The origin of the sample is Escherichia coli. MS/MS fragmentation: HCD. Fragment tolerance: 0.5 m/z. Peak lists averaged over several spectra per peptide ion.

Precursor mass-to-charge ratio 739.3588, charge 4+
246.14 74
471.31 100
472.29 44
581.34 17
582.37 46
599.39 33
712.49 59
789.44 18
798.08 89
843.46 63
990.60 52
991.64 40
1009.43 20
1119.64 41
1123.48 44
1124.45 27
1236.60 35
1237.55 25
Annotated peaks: b2 (246.14), y5 (471.31), y6-H2O (581.34), y6-NH3 (582.37), y6 (599.39), y7 (712.49), b15(2+) (798.08), y8 (843.46), y9 (990.60), y9 isotope (991.64), a10 (1009.43), y10 (1119.64)
Interpretation: MNIINGGEHADNNVDIQEFMIQPVGAK
Probability: 90%
Modified residues: none | Share of listed intensity explained: 77% | Source protein: Enolase (eno, P0A6P9) | Protein positions: 151-177